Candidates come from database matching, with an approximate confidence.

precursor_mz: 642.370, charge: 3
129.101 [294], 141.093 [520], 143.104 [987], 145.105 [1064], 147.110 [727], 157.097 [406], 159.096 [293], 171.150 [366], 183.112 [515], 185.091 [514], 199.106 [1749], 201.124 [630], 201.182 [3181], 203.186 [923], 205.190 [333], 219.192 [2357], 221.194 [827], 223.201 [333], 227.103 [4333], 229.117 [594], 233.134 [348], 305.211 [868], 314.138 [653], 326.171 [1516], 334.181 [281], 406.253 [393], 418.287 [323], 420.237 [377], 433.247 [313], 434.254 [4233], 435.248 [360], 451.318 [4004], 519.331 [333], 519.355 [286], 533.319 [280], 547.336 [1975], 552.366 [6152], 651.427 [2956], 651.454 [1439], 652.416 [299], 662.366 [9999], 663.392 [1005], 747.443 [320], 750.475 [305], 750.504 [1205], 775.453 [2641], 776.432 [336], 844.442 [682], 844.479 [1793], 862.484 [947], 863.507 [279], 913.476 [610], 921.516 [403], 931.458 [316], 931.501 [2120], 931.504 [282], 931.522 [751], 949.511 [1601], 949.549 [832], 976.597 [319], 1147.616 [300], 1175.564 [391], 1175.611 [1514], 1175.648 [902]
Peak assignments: 451.32 is y1 +K(itraq8); 552.37 is y2 +T; 651.43 is y3 +V; 750.50 is y4 +V; 976.60 is y6 +PE; 434.25 is b1 +(itraq8)-E; 547.34 is b2 +L; 662.37 is b3 +D; 775.45 is b4 +L; 862.48 is b5 +S; 949.51 is b6 +S; 1175.61 is b8 +PE; 844.48 is b5-H2O; 931.50 is b6-H2O; 406.25 is a1; 921.52 is a6; 1147.62 is a8; 157.10 is int(SP-CO); 183.11 is int(LS-H2O); 185.09 is int(SP); 199.11 is int(PE-CO); 201.12 is int(LS); 227.10 is int(PE); 229.12 is int(LD); 326.17 is int(PEV); 305.21 is whole tag
Matches:
#1 (itraq8)-ELDLSSPEVVTK(itraq8) - confident, 99%
Modifications: an iTRAQ 8-plex tag on the N-terminus and an iTRAQ 8-plex tag on K12 | Chemical formula: C71[13C]14H145N19[15N]2O28 | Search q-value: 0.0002 | Neutral mass: 1924.088 Da

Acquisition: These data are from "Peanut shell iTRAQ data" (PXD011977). Origin (species): Arachis hypogaea. Conditions of this sample: run type: fraction series; material: shell; extract: high-pH reversed-phase peptide fraction; itraq channels: mixed treatment conditions. The protease here was trypsin. MS/MS acquired on TripleTOF 5600.